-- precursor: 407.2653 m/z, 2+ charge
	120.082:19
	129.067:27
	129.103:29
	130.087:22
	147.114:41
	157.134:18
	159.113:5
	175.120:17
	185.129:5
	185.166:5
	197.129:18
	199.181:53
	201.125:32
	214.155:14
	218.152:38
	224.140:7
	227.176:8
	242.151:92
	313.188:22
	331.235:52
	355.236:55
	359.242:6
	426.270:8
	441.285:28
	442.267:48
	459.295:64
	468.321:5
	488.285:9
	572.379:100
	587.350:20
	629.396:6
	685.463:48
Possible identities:
  GALIQLAK [99%]
Mods: none | Elemental formula: C37H68N10O10 | Mass error: +5.0 ppm | Matched intensity: 89% | Bond coverage: 6 of 7 | Residues whose order the peaks leave open: G1-A2
Fragment ions: y1 = 147.114 | y2 = 218.152 | y3 = 331.235 | y4 = 459.295 | y5 = 572.379 | y6 = 685.463 | b2 = 129.067 | b3 = 242.151 | b4 = 355.236 | y1-18 = 129.103 | y1-17 = 130.087 | y2-17 = 201.125 | y4-18 = 441.285 | y4-17 = 442.267 | b3-18 = 224.140 | a3 = 214.155 | AL-28 internal = 157.134 | AL internal = 185.129 | LI-28 internal = 199.181 | LI internal = 227.176 | QLA internal = 313.188 | ALIQ internal = 426.270 | LIQL internal = 468.321

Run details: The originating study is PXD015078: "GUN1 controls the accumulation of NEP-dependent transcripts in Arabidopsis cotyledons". Sample species: Arabidopsis thaliana. Sample details: strain: Col-0; genotype: wild type; material: seedlings (cotyledons); treatment: lincomycin; time: 6 days after sowing; extract: soluble protein fraction. Protein digestion was performed with trypsin. Instrument for these spectra: Q Exactive.